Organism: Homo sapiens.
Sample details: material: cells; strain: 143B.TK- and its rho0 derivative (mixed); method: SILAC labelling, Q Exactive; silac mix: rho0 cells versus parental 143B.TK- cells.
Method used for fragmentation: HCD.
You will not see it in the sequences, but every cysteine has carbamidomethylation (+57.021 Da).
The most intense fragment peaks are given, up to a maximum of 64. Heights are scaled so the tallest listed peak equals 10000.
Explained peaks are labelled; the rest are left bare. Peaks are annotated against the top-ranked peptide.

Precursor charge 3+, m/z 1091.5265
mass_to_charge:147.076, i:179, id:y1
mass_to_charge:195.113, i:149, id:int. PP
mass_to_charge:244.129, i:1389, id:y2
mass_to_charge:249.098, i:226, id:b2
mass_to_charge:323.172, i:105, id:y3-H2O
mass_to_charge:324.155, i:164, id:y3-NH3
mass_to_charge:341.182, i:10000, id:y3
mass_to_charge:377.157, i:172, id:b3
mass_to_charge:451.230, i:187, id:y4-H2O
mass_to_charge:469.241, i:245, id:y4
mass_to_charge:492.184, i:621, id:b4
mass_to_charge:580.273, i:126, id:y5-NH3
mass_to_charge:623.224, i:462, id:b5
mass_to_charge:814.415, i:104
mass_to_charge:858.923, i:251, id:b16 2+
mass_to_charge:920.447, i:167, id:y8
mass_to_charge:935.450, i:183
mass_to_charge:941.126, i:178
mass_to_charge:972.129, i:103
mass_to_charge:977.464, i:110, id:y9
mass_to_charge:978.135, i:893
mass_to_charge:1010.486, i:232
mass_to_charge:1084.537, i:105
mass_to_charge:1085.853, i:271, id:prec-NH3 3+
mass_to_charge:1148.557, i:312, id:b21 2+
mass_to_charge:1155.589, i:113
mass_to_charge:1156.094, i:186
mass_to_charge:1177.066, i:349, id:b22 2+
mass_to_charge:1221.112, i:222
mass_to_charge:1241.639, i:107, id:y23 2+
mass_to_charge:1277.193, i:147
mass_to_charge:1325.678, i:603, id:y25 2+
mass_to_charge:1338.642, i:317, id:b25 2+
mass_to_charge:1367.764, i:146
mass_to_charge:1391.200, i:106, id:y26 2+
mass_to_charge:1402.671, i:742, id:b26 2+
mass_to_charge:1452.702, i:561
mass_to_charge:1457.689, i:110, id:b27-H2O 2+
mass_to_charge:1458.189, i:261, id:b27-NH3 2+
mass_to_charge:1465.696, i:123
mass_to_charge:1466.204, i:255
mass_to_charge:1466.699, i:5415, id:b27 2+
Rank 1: (pyro)-QHQDMPAPRPPGPRPAPPQQEGPPEQQPPQ, 0.90
Modified residues: cyclisation to pyroglutamate on the N-terminus; Theoretical neutral mass: 3271.5581 Da; Bonds covered: 13 of 29; From protein: Protein sel-1 homolog 1 (SEL1L, Q9UBV2); Location: 765-794; Species: Homo sapiens; Measured neutral mass: 3271.558 Da